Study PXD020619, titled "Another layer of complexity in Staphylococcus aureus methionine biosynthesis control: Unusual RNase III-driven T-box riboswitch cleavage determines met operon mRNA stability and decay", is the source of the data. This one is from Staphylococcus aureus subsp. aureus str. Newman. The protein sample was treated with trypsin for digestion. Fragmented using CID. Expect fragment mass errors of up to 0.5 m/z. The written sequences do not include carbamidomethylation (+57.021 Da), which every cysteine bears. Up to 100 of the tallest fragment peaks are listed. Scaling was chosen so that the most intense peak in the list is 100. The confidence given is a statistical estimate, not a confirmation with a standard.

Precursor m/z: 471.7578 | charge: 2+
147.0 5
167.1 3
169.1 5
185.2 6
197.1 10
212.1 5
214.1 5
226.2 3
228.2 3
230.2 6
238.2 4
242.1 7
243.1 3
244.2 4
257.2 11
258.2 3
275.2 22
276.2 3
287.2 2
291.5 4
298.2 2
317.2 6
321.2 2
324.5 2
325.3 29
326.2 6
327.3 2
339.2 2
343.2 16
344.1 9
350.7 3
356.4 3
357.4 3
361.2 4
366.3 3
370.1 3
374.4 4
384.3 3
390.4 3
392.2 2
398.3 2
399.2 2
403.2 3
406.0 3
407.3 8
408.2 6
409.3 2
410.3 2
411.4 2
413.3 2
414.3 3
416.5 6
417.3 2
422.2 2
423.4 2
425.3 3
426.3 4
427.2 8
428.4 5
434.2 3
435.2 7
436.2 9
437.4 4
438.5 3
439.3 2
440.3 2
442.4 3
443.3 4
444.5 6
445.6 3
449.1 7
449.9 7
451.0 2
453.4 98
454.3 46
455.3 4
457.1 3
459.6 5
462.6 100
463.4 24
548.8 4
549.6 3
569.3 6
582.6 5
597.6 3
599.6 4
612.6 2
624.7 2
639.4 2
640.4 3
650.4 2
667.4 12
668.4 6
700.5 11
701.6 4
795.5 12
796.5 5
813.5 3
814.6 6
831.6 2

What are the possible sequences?
[Gln->pyro-Glu]-QMTQPVKK, very likely

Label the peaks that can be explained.
147.0 is y1; 257.2 is y2-H2O; 275.2 is y2; 374.4 is y3; 462.6 is precursor-H2O^2+; 569.3 is b5; 700.5 is y6; 701.6 is y6 iso1; 831.6 is y7

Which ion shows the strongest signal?
The peak at m/z 462.6 is assigned to precursor-H2O^2+, which represents the whole peptide after loss of water.

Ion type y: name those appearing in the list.
y1, y2, y3, y6 and y7.